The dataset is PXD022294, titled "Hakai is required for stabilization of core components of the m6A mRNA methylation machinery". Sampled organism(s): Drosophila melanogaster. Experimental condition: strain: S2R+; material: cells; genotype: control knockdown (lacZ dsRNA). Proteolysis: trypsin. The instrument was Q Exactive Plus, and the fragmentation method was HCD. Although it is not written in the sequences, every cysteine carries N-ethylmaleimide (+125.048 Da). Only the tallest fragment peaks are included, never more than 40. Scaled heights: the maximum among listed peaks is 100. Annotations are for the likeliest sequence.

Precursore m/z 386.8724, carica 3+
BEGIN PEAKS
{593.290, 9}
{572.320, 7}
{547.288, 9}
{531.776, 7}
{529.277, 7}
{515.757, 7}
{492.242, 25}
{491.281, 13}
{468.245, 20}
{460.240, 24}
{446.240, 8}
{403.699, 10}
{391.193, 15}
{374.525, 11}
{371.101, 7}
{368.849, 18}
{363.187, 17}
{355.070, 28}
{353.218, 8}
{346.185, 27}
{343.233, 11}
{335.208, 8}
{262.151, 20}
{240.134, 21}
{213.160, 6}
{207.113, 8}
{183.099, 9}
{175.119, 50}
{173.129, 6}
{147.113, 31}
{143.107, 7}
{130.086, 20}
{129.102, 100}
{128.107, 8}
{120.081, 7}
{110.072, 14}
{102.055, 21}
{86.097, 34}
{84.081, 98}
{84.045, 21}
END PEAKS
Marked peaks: 84.045 -> a1, 84.081 -> K-NH3 immonium, 86.097 -> L/I immonium, 102.055 -> E immonium, 129.102 -> y1-H2O, 130.086 -> y1-NH3, 147.113 -> y1, 240.134 -> b2, 335.208 -> b3-H2O, 346.185 -> y6++, 353.218 -> b3, 363.187 -> y3, 403.699 -> y7++, 460.240 -> y8++, 468.245 -> b4, 491.281 -> y4
Peptide: [Gln->pyro-Glu]-QKLDAEKSEK, 99%
Chemical formula: C49H83N13O19; Calculated mass: 1157.5928 Da; Mass error: +2.2 ppm; Backbone bonds with an ion: 6 of 9; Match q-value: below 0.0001; Protein: Aluminum tubes, isoform G (alt, Q960Y8); Observed mass: 1157.595 Da